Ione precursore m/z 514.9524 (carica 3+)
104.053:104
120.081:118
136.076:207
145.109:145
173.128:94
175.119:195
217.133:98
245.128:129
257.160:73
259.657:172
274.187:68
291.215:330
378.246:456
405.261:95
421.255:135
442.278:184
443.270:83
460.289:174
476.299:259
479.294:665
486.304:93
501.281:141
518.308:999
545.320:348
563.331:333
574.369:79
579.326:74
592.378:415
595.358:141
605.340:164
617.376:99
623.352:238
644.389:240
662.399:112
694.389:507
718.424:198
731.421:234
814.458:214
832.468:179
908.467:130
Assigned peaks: 175.12 is y1, 274.19 is y2, 421.26 is y3, 518.31 is y4, 259.66 is y4^2, 617.38 is y5, 718.42 is y6, 460.29 is b3, 623.35 is b4, 694.39 is b5, 257.16 is y2-NH3, 501.28 is y4-NH3, 442.28 is b3-H2O, 605.34 is b4-H2O, 908.47 is b7-H2O, 595.36 is a4, 217.13 is int. PF-CO, 245.13 is int. PF, 104.05 is immonium M, 120.08 is immonium F, 136.08 is immonium Y, 145.11 is cleaved tag
Putative peptide: (+144.10)-LTTYAMTVPFVR
How sure: very high
Formula: C69[13C]3H115N16[15N]O18S
Monoisotopic mass: 1541.8398 Da
Error: -2.8 ppm
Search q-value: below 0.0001
From protein: Trifunctional enzyme subunit alpha, mitochondrial (Hadha, Q8BMS1)
Residues: 268-279
Taxon: Mus musculus
Neutral mass: 1541.835 Da

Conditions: Sample species: Mus musculus. Recorded for this sample: material: sperm; itraq mix: Cmtm4 knockout and wild type. Proteolysis: trypsin. These spectra were measured on Q Exactive.